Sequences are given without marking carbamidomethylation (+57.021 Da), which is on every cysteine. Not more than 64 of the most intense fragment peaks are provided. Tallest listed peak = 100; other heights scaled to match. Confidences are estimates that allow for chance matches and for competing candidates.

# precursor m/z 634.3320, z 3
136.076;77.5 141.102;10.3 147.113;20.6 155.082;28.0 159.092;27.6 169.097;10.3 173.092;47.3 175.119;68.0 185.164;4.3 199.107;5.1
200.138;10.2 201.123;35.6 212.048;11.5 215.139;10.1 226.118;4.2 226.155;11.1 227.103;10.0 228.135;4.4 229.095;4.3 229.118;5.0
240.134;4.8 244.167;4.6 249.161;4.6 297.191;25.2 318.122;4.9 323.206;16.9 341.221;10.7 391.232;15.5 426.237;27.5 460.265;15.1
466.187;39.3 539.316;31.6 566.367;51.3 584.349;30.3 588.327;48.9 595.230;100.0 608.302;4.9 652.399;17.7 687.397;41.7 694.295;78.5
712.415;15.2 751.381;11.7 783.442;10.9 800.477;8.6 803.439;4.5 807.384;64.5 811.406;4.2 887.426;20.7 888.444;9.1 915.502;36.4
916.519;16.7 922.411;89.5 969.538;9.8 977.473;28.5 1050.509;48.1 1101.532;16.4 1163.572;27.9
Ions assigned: y1 (175.119), y3 (460.265), y4 (588.327), y5 (687.397), y6 (800.477), y7 (915.502), b2 (226.155), b9 (887.426), b11 (1101.532), y6-NH3 (783.442), y13-H2O 2+ (751.381), internal IVQ (341.221), imm(W) (159.092)
Top hit: KPVGEFGDGVDIVQWVR
Assignment confidence: good, 90%
Other contenders: none found
Modifications: none; Theoretical neutral mass: 1899.9843 Da; Mass error: -5.3 ppm; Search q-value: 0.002; Measured neutral mass: 1899.974 Da

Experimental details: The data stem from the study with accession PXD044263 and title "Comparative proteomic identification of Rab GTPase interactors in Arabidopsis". This one is from Arabidopsis thaliana. The sample: strain: Col-0; material: roots; treatment: naphthyl acetic acid; dose: 5 µM; time: 3 days after treatment (17 days growth); medium: 0.3x Murashige and Skoog, 1% sucrose, liquid; extract: anti-GFP co-immunoprecipitation of crosslinked microsomes. The sample was digested using trypsin. The spectra were recorded on Q Exactive.